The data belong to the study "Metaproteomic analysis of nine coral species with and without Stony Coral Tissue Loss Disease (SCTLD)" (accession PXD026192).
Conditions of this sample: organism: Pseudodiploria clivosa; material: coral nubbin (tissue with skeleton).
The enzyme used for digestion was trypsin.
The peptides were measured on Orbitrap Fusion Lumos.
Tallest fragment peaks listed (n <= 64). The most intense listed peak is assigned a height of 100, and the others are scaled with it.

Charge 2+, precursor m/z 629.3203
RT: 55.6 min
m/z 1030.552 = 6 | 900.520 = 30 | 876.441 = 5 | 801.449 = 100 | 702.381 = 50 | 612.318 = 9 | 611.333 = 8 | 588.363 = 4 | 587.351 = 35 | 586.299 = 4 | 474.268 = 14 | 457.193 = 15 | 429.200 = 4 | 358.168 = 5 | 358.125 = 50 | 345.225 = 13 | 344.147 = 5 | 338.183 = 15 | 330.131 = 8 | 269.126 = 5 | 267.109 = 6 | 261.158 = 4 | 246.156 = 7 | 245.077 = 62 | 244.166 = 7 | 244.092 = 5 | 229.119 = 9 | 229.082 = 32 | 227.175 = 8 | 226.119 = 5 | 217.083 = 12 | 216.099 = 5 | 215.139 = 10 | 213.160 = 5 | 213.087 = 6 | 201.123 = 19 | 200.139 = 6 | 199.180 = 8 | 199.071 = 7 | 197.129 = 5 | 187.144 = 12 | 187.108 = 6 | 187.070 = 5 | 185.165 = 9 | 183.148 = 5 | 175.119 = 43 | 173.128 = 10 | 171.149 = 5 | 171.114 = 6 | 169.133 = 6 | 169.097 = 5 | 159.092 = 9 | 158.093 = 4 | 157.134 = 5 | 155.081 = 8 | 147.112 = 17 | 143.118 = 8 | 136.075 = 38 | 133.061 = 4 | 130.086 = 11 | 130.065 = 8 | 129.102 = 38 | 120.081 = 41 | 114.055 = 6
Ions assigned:
114.055: b1
143.118: internal VA-CO
158.093: y1-NH3
171.114: internal VA
175.119: y1
201.123: internal EV-CO
217.083: internal DE-CO
229.082: b2
229.119: internal EV
245.077: internal DE
246.156: y2
330.131: a3
344.147: internal DEV
345.225: y3
358.125: b3
429.200: a4
457.193: b4
474.268: y4
587.351: y5
702.381: y6
801.449: y7
900.520: y8
Leading candidate: [Acetyl]-ADEVVDLEVAR (0.99)
Formula: C53H88N14O21
Calculated monoisotopic mass: 1256.6248 Da
Precursor error: +1.0 ppm
Cleavages seen: 10 of 10
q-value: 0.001
Order not shown by the fragments: none